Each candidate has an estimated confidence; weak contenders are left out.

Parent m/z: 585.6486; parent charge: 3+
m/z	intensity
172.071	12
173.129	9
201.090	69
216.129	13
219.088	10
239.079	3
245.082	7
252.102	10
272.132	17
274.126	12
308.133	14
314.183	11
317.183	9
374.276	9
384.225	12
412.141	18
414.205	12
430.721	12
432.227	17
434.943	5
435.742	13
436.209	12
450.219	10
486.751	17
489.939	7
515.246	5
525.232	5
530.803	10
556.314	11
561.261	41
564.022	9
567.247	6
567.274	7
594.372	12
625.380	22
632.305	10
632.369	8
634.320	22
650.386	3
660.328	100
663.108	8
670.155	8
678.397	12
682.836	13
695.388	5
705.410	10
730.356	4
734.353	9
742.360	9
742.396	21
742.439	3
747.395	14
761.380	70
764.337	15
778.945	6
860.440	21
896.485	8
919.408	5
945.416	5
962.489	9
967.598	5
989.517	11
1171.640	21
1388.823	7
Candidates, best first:
1) AEAPSKPITVTVEEQR, probability 99%
Molecular formula: C75H127N21O27; Calculated mass: 1753.9210 Da; Precursor mass error: +1.7 ppm; Neutral mass: 1753.924 Da; Specificity: one end was not made by the enzyme; Residues whose order the peaks leave open: A1-E2, P4-K6, P7-T9, E14-R16
Assignments: 201.09 b2+, 272.13 y4-H2O++, 384.23 int APSK, 414.21 y3-H2O+, 430.72 y7++, 432.23 y3+, 561.26 y4+, 567.27 b6-NH3+, 660.33 y5+, 742.40 y13++, 761.38 y6+, 860.44 y7+, 1171.64 y10+

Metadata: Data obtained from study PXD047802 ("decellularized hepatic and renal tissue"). Source species: Mus musculus. The protease here was trypsin. Note that the instrument was impact II.